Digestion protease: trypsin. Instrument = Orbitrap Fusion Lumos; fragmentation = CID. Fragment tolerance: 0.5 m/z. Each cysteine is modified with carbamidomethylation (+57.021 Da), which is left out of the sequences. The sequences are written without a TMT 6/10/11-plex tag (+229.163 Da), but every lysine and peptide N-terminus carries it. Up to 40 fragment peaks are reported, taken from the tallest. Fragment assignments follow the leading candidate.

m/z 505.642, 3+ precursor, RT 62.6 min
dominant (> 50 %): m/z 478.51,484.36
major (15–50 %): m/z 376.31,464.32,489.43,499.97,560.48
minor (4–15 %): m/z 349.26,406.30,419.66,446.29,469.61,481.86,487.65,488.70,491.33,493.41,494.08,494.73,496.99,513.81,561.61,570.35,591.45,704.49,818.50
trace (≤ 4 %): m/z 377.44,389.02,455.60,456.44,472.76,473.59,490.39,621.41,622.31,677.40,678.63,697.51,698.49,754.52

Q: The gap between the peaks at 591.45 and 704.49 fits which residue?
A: For a gap of 113.04, the match is leucine or isoleucine (L/I), with residue mass 113.08.

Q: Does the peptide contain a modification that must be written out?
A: Yes. To be listed: oxidation on M2.

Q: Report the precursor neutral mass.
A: The calculation (m/z − 1.00728) × 3 returns 1513.904 Da.

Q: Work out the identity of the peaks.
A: 376.31 = y1 | 489.43 = y2 | 560.48 = y3 | 697.51 = y4 | 349.26 = y4++ | 406.30 = y5++ | 591.45 = b3 | 704.49 = b4 | 818.50 = b5 | 478.51 = b6++ | 513.81 = b7++ | 570.35 = b8++ | 499.97 = precursor-H2O+++ | 377.44 = y1 isotope | 490.39 = y2 isotope | 561.61 = y3 isotope

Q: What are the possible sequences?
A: TM(+15.99)LINHALK (prob. 0.99)

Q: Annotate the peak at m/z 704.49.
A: For m/z 704.49, the assignment is b4: the first 4 residues (TMLI), charge 1+.

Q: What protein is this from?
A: Origin recognition complex subunit 4 (ORC4, O43929), residues 74 to 82.